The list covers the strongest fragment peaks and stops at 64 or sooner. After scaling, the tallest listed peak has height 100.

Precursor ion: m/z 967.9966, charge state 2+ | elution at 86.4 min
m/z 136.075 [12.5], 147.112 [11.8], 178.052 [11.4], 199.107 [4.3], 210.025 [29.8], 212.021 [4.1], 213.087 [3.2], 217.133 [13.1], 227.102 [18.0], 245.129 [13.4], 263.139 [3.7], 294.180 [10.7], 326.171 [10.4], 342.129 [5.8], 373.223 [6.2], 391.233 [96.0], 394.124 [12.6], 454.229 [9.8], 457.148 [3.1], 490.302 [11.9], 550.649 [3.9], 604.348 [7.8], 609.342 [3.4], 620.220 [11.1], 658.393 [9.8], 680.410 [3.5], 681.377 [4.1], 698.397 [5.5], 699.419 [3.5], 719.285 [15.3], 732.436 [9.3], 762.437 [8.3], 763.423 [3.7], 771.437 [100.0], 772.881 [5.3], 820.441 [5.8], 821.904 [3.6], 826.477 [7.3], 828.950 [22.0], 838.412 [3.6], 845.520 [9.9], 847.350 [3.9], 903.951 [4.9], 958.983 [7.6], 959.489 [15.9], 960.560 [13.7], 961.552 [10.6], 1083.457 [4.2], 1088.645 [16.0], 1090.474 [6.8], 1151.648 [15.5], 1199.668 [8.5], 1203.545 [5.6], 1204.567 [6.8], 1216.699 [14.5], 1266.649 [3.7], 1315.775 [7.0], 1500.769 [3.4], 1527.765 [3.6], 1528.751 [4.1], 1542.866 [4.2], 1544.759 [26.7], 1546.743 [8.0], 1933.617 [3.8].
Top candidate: YDDPEVQKDIKNVPFK
P(correct): 0.99
Modifications: none
Chemical formula: C88H135N21O28
Theoretical neutral mass: 1933.9785 Da
Error: +0.1 ppm
Cleavages seen: 13 of 15
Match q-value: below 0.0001
Order taken from the database: Y1-D2, P4-E5
Annotated peaks:
mz,ion
147.112,y1+
294.180,y2+
391.233,y3+
490.302,y4+
604.348,y5+
732.436,y6+
845.520,y7+
960.560,y8+
1088.645,y9+
1216.699,y10+
1315.775,y11+
658.393,y11++
771.437,y13++
828.950,y14++
394.124,b3+
620.220,b5+
719.285,b6+
847.350,b7+
1090.474,b9+
1203.545,b10+
1544.759,b13+
772.881,b13++
373.223,y3-H2O+
1199.668,y10-NH3+
762.437,y13-H2O++
820.441,y14-NH3++
958.983,precursor-H2O++
959.489,precursor-NH3++
199.107,int PE-CO
213.087,int DP
217.133,int PF-CO
227.102,int PE
245.129,int PF
326.171,int PEV
342.129,int DPE
454.229,int PEVQ
136.075,imm. Y

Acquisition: Species in the dataset: Homo sapiens and Mus musculus. The digesting enzyme was trypsin. Analysis was carried out on Q Exactive.